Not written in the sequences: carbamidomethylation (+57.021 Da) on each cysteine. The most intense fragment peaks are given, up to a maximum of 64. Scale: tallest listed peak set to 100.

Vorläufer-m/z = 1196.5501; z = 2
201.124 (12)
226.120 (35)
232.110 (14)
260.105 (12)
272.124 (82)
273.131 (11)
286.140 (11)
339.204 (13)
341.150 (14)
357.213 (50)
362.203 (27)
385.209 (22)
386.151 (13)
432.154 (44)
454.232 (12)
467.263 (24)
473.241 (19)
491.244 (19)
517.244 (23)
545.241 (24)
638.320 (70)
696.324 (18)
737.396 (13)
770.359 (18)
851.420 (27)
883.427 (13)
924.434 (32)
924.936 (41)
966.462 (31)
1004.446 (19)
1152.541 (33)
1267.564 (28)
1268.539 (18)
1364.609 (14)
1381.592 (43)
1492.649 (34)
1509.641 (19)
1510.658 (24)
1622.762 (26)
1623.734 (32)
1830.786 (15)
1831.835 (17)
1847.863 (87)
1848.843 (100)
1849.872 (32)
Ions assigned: 362.203 = y3, 491.244 = y4, 638.320 = y5, 737.396 = y6, 851.420 = y7, 966.462 = y8, 1152.541 = y9, 1267.564 = y10, 1381.592 = y11, 1509.641 = y12, 1622.762 = y13, 1847.863 = y15, 924.434 = y15(2+), 1004.446 = y16(2+), 272.124 = b3, 385.209 = b4, 545.241 = b5, 770.359 = b7, 883.427 = b8, 473.241 = y4-H2O, 1492.649 = y12-NH3, 357.213 = a4, 517.244 = a5, 226.120 = PQ internal, 286.140 = GDI internal, 339.204 = PQL internal, 386.151 = CPQ internal, 467.263 = PQLQ internal, 924.936 = y15(2+) isotope
First choice: VGDICPQLQNDWDNVFENTK
ID confidence: high
Modified residues: only the fixed ones; Mass error: +2.3 ppm; Intensity explained: 70%; Stretches of unproven order: V1-D3, P6-Q7, N18-K20

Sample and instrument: Sample conditions: organism: Plasmodium falciparum; strain: NF54; extract: streptavidin pull-down of biotinylated proteins; method: nanoLC-MS/MS Orbitrap Exploris 480 DDA positive mode. Digest: trypsin. Spectra were acquired by HCD fragmentation.